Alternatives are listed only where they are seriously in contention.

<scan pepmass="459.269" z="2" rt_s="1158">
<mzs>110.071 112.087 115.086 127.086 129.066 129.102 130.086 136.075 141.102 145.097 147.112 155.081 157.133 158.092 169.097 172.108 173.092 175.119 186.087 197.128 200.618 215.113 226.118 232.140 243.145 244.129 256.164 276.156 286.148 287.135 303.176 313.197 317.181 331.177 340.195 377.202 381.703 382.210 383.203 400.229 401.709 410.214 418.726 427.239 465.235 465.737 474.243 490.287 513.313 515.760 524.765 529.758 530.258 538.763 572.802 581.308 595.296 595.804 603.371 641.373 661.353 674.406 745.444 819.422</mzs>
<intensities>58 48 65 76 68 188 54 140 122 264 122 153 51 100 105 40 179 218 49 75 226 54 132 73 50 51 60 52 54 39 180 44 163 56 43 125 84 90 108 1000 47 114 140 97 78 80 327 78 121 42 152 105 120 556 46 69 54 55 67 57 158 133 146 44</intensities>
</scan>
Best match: ATAALLTEK
Probability: 0.50
Other candidates: ATAALITEK (prob. 0.50)
Precursor neutral mass: 916.523 Da
Fragment assignments for the first candidate:
129.102 → y1-H2O
130.086 → y1-NH3
145.097 → a2
147.112 → y1
155.081 → b2-H2O
173.092 → b2
226.118 → b3-H2O
244.129 → b3
256.164 → int(AAL)
276.156 → y2
377.202 → y3
490.287 → y4
603.371 → y5
674.406 → y6
745.444 → y7
Probable second peptide in the scan: VGRNPHTGQEIQIPAGR (4+), giving y1 175.119, y2 232.140, y3 303.176, b3 313.197, y4 400.229, b4 427.239, y5 513.313, y6 641.373, b6 661.353, b8 819.422

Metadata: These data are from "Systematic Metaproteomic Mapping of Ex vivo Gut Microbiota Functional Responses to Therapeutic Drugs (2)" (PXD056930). Sample conditions: organism: human gut metagenome; material: feces (ex vivo cultured gut microbiota). Digestion protease: trypsin. These are HCD spectra acquired on Orbitrap Exploris 480.